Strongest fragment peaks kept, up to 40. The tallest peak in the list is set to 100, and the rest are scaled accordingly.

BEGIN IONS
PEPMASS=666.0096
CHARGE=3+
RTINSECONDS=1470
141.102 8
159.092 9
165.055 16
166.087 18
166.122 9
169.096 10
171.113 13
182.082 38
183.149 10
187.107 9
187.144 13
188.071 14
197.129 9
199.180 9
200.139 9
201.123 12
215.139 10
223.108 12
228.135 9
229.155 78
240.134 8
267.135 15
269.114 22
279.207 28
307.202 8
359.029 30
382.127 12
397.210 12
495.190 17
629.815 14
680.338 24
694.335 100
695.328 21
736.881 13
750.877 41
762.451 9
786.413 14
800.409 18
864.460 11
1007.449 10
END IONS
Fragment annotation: 694.335 -> b(12)++, 750.877 -> b(13)++, 182.082 -> y(1)+, 269.114 -> y(2)+, 800.409 -> b(14)++, 629.815 -> b(11)++, 397.210 -> y(3)+, 864.460 -> b(15)++
Proposed peptides:
1. VREGREAPSFEEIVKSY, 90%
PTMs: none | Calculated monoisotopic mass: 1995.0062 Da | Cleavages seen: 6 of 16 | Residues whose order the peaks leave open: V1-E11

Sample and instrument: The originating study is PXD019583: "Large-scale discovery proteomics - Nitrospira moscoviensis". Derived from Nitrospira moscoviensis. Sample details: strain: M-1; genome: NZ_CP011801.1; material: cells; medium: NOB mineral salts medium with nitrite; setting: membrane bioreactor, steady state; extract: membrane protein fraction (DDM solubilised). The protease here was chymotrypsin. Mass spectrometer used: Q Exactive.